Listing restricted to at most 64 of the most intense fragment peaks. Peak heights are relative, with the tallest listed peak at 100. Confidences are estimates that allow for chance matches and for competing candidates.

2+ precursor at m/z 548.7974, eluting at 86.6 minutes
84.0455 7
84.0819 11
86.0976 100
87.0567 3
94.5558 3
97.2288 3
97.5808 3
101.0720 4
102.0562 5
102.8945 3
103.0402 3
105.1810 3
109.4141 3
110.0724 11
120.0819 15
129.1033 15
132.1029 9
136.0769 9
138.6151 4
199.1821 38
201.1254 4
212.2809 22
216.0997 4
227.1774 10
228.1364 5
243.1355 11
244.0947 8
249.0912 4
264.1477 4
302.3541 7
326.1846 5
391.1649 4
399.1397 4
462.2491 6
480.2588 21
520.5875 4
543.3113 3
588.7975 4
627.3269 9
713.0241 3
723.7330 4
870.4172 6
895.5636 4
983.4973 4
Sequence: ILNEFPGHGL
Posterior probability: 99%
Molecular formula: C51H77N13O14
Precursor mass error: +8.2 ppm
Protein match: DNA excision repair protein ERCC-5 (ERCC5, P28715)
Location: 877-886
Precursor neutral mass: 1095.580 Da
Order not fixed by the main ion series: N3-E4, P6-G7, H8-G9
Fragment annotation:
84.05	E-H2O immonium
86.10	L/I immonium
87.06	N immonium
102.06	E immonium
110.07	H immonium
120.08	F immonium
132.10	y1
199.18	a2
216.10	internal NE-CO
227.18	b2
228.14	internal LN
244.09	internal NE
326.18	y3
391.16	internal NEF
480.26	y5
627.33	y6
870.42	y8
983.50	y9

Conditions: Sampled organism(s): Homo sapiens. No protease was used to prepare these peptides. Spectra were recorded on Q Exactive HF using HCD fragmentation.